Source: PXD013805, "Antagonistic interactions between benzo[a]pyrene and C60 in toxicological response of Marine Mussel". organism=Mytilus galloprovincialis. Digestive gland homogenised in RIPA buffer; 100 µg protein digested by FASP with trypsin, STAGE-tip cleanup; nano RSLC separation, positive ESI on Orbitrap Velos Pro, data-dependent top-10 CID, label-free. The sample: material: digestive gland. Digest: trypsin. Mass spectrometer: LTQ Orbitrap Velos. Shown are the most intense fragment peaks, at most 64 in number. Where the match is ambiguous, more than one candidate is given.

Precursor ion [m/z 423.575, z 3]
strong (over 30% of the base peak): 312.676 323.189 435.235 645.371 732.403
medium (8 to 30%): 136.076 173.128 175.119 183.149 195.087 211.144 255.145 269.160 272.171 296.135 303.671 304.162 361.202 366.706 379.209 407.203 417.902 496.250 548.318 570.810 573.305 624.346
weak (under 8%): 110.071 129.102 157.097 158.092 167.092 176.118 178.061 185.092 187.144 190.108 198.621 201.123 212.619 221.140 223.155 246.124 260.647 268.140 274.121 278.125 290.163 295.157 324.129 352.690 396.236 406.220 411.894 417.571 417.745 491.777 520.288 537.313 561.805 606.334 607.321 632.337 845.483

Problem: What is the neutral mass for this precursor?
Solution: (m/z − 1.00728) × 3 = 1267.703 Da.

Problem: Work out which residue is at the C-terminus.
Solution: Arginine, written R.

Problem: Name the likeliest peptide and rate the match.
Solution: KTGHISPLYPR
ID confidence: 0.99

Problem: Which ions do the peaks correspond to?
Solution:
- y5, 645.37
- y5^2+, 323.19
- y3, 435.24
- y6, 732.40
- b6^2+, 312.68
- y4, 548.32
- y2, 272.17
- y2-NH3, 255.15
- b6-NH3^2+, 304.16
- int PL-CO, 183.15
- int TGH, 296.14
- y1, 175.12
- b4-NH3, 407.20
- parent-NH3^3+, 417.90
- y10^2+, 570.81
- int GH, 195.09
- b6, 624.35
- y6^2+, 366.71
- int PL, 211.14
- b5^2+, 269.16
- b6-H2O^2+, 303.67
- int IS-CO, 173.13
- Y immonium, 136.08
- b7^2+, 361.20
- int GH-CO, 167.09
- b5, 537.31
- int IS, 201.12
- y7, 845.48
- H immonium, 110.07
- int SP-CO, 157.10
- int SP, 185.09
- y10-H2O^2+, 561.81
- b6-H2O, 606.33
- b5-NH3^2+, 260.65
- int TGH-H2O, 278.13
- parent-H2O^3+, 417.57
- y1-NH3, 158.09
- y9^2+, 520.29
- b4-H2O, 406.22
- y8^2+, 491.78
- b4^2+, 212.62
- b8^2+, 417.75
- b7-NH3^2+, 352.69
- b6-NH3, 607.32